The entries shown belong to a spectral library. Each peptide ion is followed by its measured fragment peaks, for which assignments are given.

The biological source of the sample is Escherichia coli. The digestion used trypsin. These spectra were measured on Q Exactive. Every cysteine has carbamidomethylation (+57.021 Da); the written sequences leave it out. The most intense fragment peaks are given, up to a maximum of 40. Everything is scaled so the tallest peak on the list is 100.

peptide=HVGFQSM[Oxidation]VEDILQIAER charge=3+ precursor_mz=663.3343
{104.053, 6} immonium M
{110.072, 18} immonium H
{116.071, 5}
{120.081, 100} immonium F
{129.102, 9}
{130.086, 7}
{136.076, 5}
{143.118, 5}
{147.113, 9}
{159.092, 5}
{175.119, 22} y1
{201.124, 5}
{209.140, 7} a2
{218.150, 7}
{237.135, 9} b2
{242.150, 5} int. LQ
{262.140, 9}
{319.656, 8} b6-H2O++
{375.199, 10} y3
{393.174, 5} b7-H2O++
{488.283, 10} y4
{492.230, 7}
{569.282, 8} b5
{570.336, 5}
{598.331, 13} y5-H2O
{616.342, 15} y5
{638.305, 7} b6-H2O
{678.295, 9}
{729.426, 16} y6
{745.399, 11}
{750.427, 6}
{779.343, 10}
{803.351, 7} b7
{842.512, 6} y7
{926.412, 9}
{949.489, 12}
{957.535, 10} y8
{1034.579, 5}
{1062.575, 7}
{1146.488, 9} b10
Confidence: very strong, 99%

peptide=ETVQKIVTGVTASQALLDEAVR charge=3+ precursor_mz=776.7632
{120.081, 19}
{129.102, 100}
{136.075, 32}
{147.113, 15}
{159.076, 14} int. TG
{175.119, 32} y1
{197.128, 17}
{215.139, 19}
{216.097, 22} int. SQ
{240.134, 26}
{274.187, 16} y2
{296.196, 14}
{400.479, 13}
{458.224, 14} b4
{459.221, 13}
{474.265, 42} y4
{513.137, 13}
{569.827, 14} b11-H2O++
{570.328, 18} b11-H2O++ iso1
{588.636, 13}
{589.292, 50} y5
{596.304, 12}
{602.352, 14}
{656.364, 13}
{699.402, 16} b6
{702.379, 63} y6
{757.915, 16}
{798.471, 19} b7
{801.436, 17}
{815.462, 57} y7
{864.485, 17}
{886.501, 66} y8
{897.539, 16}
{956.539, 15} b9
{1014.558, 26} y9
{1101.591, 33} y10
{1232.657, 15}
{1319.688, 34}
{1320.690, 34}
{1432.768, 13}
Confidence: very strong, 99%